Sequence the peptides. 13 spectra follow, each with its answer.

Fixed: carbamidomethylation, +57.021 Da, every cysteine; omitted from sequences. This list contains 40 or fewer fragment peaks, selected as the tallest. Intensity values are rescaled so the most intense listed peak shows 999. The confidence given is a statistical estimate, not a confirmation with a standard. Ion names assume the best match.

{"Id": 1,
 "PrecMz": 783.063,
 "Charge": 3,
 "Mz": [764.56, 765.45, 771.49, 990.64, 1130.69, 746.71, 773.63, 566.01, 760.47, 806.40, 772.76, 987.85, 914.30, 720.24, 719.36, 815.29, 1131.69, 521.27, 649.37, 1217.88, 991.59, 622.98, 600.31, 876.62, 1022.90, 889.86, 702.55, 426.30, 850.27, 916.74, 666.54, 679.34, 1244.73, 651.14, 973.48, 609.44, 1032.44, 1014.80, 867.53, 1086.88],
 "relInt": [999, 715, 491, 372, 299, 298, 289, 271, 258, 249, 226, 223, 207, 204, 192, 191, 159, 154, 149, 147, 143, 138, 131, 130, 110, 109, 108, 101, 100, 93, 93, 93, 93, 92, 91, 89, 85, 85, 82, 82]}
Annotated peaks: y13++ 771.49, y8 990.64, y6-NH3 760.47, b8 806.40, b18++ 987.85, b17++ 914.30, b7 719.36, y14++ 815.29, y4 521.27, y5 649.37, y8 isotope 991.59, b12++ 622.98, y7 876.62, b16++ 850.27, y11++ 666.54, b13++ 679.34, b12 1244.73, y8-NH3 973.48
Proposed sequence: ASM[Oxidation]GQDLSPIDLINVQQFAQR
Estimated probability: 0.90
Not ruled out: none found

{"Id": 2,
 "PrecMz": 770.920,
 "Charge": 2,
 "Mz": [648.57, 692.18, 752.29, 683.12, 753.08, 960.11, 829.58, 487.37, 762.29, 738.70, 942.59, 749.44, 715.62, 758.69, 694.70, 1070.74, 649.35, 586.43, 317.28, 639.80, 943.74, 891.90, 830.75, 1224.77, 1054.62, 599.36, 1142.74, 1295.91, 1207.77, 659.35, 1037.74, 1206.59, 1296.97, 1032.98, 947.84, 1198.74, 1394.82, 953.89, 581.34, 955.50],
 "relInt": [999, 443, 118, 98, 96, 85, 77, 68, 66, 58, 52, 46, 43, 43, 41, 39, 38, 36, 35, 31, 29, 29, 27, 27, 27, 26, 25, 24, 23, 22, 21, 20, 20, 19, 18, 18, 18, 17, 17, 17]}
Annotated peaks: y12++ 648.57, y13++ 692.18, y13-H2O++ 683.12, y8 829.58, y5 487.37, y9 942.59, y7 715.62, y10 1070.74, y6 586.43, y3 317.28, y9 isotope 943.74, y8 isotope 830.75, b12 1224.77, b10 1054.62, b6 599.36, y12 1295.91, b12-NH3 1207.77, y12 isotope 1296.97, y11 1198.74, b14 1394.82, b6-H2O 581.34, b9 955.50
Proposed sequence: SASPQQLNEVGLAVK
Estimated probability: 0.99
Not ruled out: none found

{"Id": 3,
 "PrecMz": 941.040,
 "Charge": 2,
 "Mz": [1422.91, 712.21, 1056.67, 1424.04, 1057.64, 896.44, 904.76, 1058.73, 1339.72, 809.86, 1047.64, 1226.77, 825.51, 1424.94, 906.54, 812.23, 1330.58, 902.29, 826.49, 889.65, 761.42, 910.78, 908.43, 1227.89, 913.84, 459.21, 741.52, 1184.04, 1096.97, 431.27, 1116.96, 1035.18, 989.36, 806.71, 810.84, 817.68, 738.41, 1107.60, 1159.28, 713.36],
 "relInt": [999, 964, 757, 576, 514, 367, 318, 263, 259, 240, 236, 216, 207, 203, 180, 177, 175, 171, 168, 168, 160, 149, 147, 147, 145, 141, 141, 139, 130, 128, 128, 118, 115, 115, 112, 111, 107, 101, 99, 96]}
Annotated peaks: y14 1422.91, y14++ 712.21, y10 1056.67, y14 isotope 1424.04, y10 isotope 1057.64, y12 1226.77, b8 825.51, y15++ 761.42, y12 isotope 1227.89, b4 459.21, a4 431.27
Proposed sequence: FDPVPVGIPGILITDVTK
Estimated probability: 0.90
Not ruled out: none found

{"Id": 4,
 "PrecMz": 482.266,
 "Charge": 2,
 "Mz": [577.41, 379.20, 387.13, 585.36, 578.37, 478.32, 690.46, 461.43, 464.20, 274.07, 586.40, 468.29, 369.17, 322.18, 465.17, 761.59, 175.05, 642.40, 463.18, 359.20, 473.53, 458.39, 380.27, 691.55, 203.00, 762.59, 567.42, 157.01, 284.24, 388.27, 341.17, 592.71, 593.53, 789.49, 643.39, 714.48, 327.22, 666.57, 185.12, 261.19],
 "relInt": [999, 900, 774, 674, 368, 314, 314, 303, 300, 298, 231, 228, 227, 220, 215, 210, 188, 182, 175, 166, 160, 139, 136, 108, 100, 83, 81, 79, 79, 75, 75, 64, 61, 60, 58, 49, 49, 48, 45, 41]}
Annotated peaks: y5 577.41, y3 379.20, b4 387.13, b6 585.36, y5 isotope 578.37, y4 478.32, y6 690.46, b3 274.07, b6 isotope 586.40, b5-H2O 468.29, b4-H2O 369.17, y2 322.18, y7 761.59, a2 or y1 175.05, b7 642.40, a4 359.20, precursor-H2O++ 473.53, y3 isotope 380.27, y6 isotope 691.55, b2 203.00, y7 isotope 762.59, b6-H2O 567.42, b4 isotope 388.27, b8 789.49, b7 isotope 643.39, b2-H2O 185.12
Proposed sequence: SDALVVGFR
Estimated probability: 0.99
Not ruled out: none found

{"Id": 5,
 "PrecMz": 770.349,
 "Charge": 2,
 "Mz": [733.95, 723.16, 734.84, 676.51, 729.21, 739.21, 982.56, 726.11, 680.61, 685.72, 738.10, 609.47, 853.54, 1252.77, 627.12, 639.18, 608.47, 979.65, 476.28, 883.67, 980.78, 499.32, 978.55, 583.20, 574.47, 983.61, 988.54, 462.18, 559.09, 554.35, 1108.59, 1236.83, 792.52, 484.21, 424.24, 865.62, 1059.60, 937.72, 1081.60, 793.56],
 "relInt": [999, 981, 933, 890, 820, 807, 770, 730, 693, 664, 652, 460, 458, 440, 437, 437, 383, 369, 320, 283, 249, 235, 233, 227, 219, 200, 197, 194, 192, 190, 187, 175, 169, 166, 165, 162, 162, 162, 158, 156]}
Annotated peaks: y13++ 676.51, y8 982.56, y7 853.54, y12 1252.77, y12++ 627.12, y5 639.18, y4 476.28, b10-H2O 883.67, y8 isotope 983.61, y9 1081.60
Proposed sequence: STVGGGVEDVYGEDR
Estimated probability: 0.99
Not ruled out: none found

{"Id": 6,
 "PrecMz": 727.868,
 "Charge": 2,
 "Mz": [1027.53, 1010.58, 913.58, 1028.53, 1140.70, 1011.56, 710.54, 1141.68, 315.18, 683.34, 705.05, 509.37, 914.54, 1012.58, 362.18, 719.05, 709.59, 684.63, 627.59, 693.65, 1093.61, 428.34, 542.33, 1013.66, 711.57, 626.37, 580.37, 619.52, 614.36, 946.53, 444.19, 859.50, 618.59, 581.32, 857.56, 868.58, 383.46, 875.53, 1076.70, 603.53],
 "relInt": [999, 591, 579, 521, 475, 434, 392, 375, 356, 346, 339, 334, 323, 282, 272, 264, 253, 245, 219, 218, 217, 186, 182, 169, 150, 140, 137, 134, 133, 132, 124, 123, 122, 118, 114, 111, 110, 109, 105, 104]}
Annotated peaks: y9 1027.53, y9-NH3 1010.58, y8 913.58, y9 isotope 1028.53, y10 1140.70, y9-NH3 isotope 1011.56, y10 isotope 1141.68, b3 315.18, y4 509.37, y8 isotope 914.54, y3 362.18, precursor-H2O++ 719.05, y12++ 684.63, y11++ 627.59, b10 1093.61, b4 428.34, b5 542.33, y5 580.37, b9 946.53, y11-H2O++ 618.59, b8-H2O 857.56, b8 875.53
Proposed sequence: SNIINGEFAFSQK
Estimated probability: 0.99
Not ruled out: none found

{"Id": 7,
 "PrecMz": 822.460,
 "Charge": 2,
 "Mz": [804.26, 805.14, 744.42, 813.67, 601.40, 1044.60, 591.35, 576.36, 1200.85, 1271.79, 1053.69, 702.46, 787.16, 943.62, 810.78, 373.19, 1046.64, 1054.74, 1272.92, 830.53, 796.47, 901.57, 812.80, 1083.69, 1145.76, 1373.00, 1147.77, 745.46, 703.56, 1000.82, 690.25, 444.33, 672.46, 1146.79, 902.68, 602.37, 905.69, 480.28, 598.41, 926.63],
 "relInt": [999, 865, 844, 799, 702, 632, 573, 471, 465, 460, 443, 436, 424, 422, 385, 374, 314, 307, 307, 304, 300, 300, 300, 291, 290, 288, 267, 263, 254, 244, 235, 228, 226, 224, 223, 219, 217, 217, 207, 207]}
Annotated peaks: precursor-H2O++ 813.67, y5 591.35, b11 1200.85, b12 1271.79, b10 1053.69, y14++ 787.16, y3 373.19, y9 1046.64, b10 isotope 1054.74, b12 isotope 1272.92, y10 1145.76, y12 or b13 1373.00, y6 690.25, y4 444.33, y6-H2O 672.46, y10 isotope 1146.79, b6 598.41, a9 926.63
Proposed sequence: ATVQVVDLQVFATPR
Estimated probability: 0.99
Not ruled out: none found

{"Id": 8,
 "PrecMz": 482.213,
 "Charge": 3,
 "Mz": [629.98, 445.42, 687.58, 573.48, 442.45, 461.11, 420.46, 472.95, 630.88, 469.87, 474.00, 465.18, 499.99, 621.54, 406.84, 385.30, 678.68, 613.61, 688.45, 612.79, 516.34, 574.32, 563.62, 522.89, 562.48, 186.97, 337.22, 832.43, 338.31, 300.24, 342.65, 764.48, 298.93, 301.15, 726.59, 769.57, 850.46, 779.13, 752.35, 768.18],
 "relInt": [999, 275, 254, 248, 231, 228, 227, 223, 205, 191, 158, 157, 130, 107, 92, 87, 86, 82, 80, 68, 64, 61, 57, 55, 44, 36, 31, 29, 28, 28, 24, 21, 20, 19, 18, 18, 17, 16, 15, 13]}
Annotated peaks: y10++ 629.98, y11++ 687.58, y9++ 573.48, y7++ 442.45, y10+++ 420.46, y8++ 499.99, y6++ 406.84, b2 186.97, b3 300.24
Proposed sequence: ADLM[Oxidation]DAHM[Oxidation]YAFK
Estimated probability: 0.99
Not ruled out: none found

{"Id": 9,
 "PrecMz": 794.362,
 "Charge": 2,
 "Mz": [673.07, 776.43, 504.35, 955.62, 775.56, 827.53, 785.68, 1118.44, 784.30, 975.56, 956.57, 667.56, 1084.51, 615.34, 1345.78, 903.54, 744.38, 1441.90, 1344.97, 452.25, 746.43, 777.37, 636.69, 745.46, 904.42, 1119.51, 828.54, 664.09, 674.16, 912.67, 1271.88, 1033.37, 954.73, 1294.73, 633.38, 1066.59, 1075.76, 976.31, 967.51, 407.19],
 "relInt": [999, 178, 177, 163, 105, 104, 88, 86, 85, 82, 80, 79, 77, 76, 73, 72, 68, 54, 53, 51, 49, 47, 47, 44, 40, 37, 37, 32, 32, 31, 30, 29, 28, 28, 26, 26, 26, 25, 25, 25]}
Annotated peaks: y10++ 673.07, y4 504.35, y7 955.62, y6 827.53, precursor-H2O++ 785.68, y8 1118.44, y7 isotope 956.57, y5 667.56, b8 1084.51, b5-H2O 615.34, b7-H2O 903.54, b6-NH3 744.38, b4-H2O 452.25, y8 isotope 1119.51, y6 isotope 828.54, b10 1294.73, b5 633.38, b8-H2O 1066.59, y3 407.19
Proposed sequence: ENPEYQCYPIFK
Estimated probability: 0.99
Not ruled out: none found

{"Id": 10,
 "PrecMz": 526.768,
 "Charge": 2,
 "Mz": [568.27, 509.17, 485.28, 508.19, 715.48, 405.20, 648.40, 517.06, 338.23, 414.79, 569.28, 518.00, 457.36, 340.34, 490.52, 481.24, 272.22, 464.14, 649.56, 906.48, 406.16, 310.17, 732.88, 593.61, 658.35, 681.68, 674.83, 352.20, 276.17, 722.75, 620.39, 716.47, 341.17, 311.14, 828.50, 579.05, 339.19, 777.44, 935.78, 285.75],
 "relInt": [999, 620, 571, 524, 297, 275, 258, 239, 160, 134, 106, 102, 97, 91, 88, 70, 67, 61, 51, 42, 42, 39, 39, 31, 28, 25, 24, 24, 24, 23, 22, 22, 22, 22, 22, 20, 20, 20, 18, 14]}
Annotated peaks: y4 568.27, b4 485.28, y5 715.48, y3 405.20, b5 648.40, b3 338.23, y6++ 414.79, y4 isotope 569.28, a4 457.36, b5 isotope 649.56, b7 906.48, y3 isotope 406.16, a3 310.17, y2 276.17, a5 620.39, y5 isotope 716.47, y6 828.50, b6 777.44
Proposed sequence: [Gln->pyro-Glu]-QLLFYEEK
Estimated probability: 0.99
Not ruled out: none found

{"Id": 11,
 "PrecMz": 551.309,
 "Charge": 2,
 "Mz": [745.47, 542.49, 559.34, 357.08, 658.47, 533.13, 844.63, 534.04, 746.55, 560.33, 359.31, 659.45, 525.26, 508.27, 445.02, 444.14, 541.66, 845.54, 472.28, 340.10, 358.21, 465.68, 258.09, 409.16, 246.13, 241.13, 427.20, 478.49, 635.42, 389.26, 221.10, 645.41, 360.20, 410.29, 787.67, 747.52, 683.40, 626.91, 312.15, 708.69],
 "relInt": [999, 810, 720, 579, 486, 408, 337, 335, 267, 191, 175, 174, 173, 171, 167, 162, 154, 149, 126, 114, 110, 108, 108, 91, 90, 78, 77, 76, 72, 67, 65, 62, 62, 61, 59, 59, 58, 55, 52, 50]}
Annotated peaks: y7 745.47, precursor-H2O++ 542.49, y5 559.34, b3 357.08, y6 658.47, y8 844.63, y7 isotope 746.55, y5 isotope 560.33, y3 359.31, y6 isotope 659.45, b5-H2O 525.26, b4 444.14, y8 isotope 845.54, y4 472.28, b3-NH3 340.10, b3 isotope 358.21, b2 258.09, y2 246.13, b4-NH3 427.20, y3 isotope 360.20
Proposed sequence: CPVSVSLIAR
Estimated probability: 0.99
Not ruled out: none found

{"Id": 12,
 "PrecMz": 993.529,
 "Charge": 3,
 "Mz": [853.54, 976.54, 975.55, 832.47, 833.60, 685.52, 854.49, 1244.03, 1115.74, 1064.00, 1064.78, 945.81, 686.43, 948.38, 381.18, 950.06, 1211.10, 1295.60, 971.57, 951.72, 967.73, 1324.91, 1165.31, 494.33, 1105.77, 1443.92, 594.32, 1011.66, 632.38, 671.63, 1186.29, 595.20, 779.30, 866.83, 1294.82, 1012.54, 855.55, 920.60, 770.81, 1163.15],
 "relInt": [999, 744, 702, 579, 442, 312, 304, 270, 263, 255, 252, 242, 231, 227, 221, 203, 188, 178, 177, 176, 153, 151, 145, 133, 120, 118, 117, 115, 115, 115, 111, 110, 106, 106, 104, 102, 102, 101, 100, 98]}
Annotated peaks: b8 853.54, y8 832.47, y7 685.52, b8 isotope 854.49, y11 1115.74, y20++ 1064.00, y9 945.81, b4 381.18, b25++ 1324.91, b5 494.33, y22++ 1163.15
Proposed sequence: [Gln->pyro-Glu]-QVVALCQAPFLLDDPNVGLLFPADAIAK
Estimated probability: 0.90
Not ruled out: none found

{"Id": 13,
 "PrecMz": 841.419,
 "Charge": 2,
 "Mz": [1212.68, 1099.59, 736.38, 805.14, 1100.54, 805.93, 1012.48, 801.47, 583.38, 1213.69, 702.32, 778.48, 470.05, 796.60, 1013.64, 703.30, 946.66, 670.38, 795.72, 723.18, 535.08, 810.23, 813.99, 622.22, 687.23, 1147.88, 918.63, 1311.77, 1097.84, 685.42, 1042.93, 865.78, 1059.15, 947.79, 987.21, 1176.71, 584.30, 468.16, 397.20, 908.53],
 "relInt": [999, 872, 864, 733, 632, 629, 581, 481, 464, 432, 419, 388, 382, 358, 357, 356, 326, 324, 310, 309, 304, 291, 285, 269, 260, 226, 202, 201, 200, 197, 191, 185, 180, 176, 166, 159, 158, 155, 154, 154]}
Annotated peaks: y11 1212.68, y10 1099.59, y7 736.38, y10 isotope 1100.54, y9 1012.48, b6 583.38, y11 isotope 1213.69, b5 470.05, y9 isotope 1013.64, b9 946.66, b7 670.38, y5 535.08, y6 622.22, a9 918.63, y12 1311.77, b9 isotope 947.79, b6 isotope 584.30
Proposed sequence: AADLVISYLNSSADDK
Estimated probability: 0.99
Not ruled out: none found

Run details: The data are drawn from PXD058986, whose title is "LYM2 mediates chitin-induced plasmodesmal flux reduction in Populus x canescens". Species sampled: Populus tremula x Populus alba. Proteins were cut into peptides with trypsin. Measurements were performed with LTQ Orbitrap Velos as the instrument. The fragment scans are low resolution (about ±0.5 m/z).